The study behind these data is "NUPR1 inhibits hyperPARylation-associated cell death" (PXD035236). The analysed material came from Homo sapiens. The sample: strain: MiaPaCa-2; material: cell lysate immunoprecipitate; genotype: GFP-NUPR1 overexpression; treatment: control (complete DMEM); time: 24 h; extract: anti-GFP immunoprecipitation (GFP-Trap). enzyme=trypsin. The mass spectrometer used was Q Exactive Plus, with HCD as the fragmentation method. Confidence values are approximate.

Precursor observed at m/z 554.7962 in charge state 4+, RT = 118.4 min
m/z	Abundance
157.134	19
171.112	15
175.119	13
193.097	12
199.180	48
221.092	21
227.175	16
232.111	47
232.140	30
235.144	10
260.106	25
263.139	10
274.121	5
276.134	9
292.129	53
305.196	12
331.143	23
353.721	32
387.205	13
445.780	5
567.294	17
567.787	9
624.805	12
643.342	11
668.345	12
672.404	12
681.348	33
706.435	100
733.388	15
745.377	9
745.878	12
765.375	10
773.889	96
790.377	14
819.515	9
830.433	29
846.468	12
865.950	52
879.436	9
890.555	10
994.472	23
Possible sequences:
#1 LLC[Carbamidomethyl]VALGQLDRPPDLAHDGR - confident, 99%
PTMs: carbamidomethylation on C3; Chemical formula: C95H158N30O29S; Explained intensity: 55%; Bond coverage: 12 of 19; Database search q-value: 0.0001; Protein match: Polyamine deacetylase HDAC10 (HDAC10, Q969S8); Protein positions: 506-525; Organism: Homo sapiens
Explained peaks: 171.112 is internal-VA, 175.119 is y1, 199.180 is a2, 227.175 is b2, 232.111 is internal-C[Carbamidomethyl]V-28, 232.140 is y2, 260.106 is internal-C[Carbamidomethyl]V, 274.121 is internal-LC[Carbamidomethyl], 331.143 is internal-C[Carbamidomethyl]VA, 387.205 is b3, 567.294 is y10(2+), 624.805 is y11(2+), 668.345 is y6, 681.348 is y12(2+), 745.377 is y13(2+), 745.878 is y13(2+)+i, 773.889 is y14(2+), 830.433 is y15(2+), 865.950 is y16(2+)